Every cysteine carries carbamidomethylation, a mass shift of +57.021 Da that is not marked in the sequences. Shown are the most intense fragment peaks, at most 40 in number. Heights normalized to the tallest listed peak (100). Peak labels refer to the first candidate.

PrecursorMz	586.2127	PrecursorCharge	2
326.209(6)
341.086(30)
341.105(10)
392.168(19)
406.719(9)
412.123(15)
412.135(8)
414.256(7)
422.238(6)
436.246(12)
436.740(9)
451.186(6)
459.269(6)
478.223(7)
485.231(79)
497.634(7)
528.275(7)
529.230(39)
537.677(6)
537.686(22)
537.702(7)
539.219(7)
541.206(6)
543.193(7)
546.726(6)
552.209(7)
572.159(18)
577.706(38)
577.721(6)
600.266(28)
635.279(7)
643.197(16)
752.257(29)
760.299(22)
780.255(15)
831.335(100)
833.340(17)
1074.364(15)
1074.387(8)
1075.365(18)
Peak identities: 392.168 (y3) | 529.230 (y4) | 600.266 (y5) | 760.299 (y6) | 831.335 (y7) | 1074.364 (y8) | 537.686 (y8^2+) | 341.086 (b2) | 412.123 (b3) | 572.159 (b4) | 643.197 (b5) | 780.255 (b6) | 752.257 (a6) | 577.706 (parent-NH3^2+) | 1075.365 (y8 isotope)
Sequence: PY[Phospho]ACAHCGR
Posterior probability: 99%
Also possible: -
PTMs: phosphorylation on Y2
Chemical formula: C44H67N16O16PS2
Matched intensity: 62%
Bond coverage: 6 of 8
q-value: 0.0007
Source protein: Zinc finger protein 771 (ZNF771, Q7L3S4)

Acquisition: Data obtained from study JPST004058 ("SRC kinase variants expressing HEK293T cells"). The analysed material came from Homo sapiens. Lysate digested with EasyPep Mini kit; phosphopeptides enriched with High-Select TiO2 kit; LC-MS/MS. Recorded for this sample: strain: HEK293T; material: cell lysate; extract: TiO2 phosphopeptide enrichment. Protein cleavage by trypsin.